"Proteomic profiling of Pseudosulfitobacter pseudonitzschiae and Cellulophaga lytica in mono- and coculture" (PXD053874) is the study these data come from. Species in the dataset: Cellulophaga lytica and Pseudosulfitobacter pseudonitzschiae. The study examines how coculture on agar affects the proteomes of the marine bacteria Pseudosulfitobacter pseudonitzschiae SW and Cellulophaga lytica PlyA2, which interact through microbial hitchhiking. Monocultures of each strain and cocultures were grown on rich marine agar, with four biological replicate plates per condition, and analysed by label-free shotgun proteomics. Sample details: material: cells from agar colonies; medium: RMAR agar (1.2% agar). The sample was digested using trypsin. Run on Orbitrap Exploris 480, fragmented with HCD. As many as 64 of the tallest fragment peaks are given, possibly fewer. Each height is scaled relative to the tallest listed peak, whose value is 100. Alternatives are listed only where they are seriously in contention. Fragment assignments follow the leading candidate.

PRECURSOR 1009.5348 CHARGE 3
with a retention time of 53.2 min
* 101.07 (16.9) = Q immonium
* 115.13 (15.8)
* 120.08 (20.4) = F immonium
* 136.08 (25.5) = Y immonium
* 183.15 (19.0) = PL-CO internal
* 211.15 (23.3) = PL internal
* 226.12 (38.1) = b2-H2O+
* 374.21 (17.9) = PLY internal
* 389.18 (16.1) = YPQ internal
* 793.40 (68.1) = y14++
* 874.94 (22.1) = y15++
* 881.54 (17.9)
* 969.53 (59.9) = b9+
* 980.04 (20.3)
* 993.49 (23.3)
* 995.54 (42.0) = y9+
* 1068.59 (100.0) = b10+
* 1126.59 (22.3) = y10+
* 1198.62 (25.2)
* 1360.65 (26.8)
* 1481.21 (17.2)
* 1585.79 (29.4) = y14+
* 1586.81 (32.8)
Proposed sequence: DKGVDEVLLVPLYPQYAMSSFETVVVK
Match confidence: 0.60
Measured neutral mass: 3025.583 Da